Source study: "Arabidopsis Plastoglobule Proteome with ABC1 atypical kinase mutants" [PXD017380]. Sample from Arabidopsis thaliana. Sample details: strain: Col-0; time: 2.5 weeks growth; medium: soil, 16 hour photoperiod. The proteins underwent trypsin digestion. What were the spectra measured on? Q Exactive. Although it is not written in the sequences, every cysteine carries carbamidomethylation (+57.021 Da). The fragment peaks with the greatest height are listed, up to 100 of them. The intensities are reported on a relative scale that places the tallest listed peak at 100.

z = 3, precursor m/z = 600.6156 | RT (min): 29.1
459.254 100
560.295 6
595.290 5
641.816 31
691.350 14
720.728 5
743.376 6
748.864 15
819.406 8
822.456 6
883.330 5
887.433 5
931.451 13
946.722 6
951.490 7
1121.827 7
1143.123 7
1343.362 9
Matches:
1) SSEDVYSDPGSTMLRR	0.90
Modified residues: none
Chemical formula: C73H118N22O29S
Calculated monoisotopic mass: 1798.8156 Da
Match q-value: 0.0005
Neutral mass: 1798.825 Da
Order taken from the database: S1-E3, Y6-D8, P9-R16
Identified fragments: 459.25 y8^2+ | 641.82 y11^2+ | 748.86 y13^2+ | 691.35 y12^2+ | 883.33 b8